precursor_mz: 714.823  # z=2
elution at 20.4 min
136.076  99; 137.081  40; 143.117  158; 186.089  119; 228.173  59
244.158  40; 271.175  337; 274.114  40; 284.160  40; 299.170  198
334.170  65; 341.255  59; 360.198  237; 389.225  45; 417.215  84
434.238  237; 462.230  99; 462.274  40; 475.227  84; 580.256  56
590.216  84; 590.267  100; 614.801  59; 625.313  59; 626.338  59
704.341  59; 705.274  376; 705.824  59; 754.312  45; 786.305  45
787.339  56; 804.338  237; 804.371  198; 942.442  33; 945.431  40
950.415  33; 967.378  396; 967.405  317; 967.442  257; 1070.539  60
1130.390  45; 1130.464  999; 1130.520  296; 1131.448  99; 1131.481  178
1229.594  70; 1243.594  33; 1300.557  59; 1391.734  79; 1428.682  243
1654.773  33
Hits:
  GAGIYYVDDDGQR (confidence 99%)
Modifications: none
Chemical formula: C61H89N17O23
Theoretical neutral mass: 1427.6317 Da
Intensity explained: 58%
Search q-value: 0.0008
Source protein: Anaphase-promoting complex subunit 2 (T265_09389, A0A074Z654)
Species: Opisthorchis viverrini
Observed mass: 1427.631 Da
Order taken from the database: G1-A2, G11-R13
Annotated peaks: 360.198: y(3) | 475.227: y(4) | 590.267: y(5) | 705.274: y(6) | 804.338: y(7) | 967.405: y(8) | 1130.464: y(9) | 1243.594: y(10) | 1300.557: y(11) | 186.089: b(3) | 299.170: b(4) | 462.230: b(5) | 625.313: b(6) | 787.339: y(7)-NH3 | 950.415: y(8)-NH3 | 271.175: a(4) | 434.238: a(5) | 705.824: precursor-H2O(2+) | 334.170: internal GIY | 136.076: imm Y | 1131.481: y(9) iso1

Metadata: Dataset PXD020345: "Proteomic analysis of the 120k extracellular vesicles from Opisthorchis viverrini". The specimen is from Opisthorchis viverrini. The sample: material: 120k extracellular vesicles from adult worm excretory/secretory products; medium: RPMI 1640 with 1% glucose; extract: intravesicular cargo proteins (sonication release); fraction: gel slice 5. Peptides were produced with trypsin as the protease. Mass spectrometer used: TripleTOF 6600.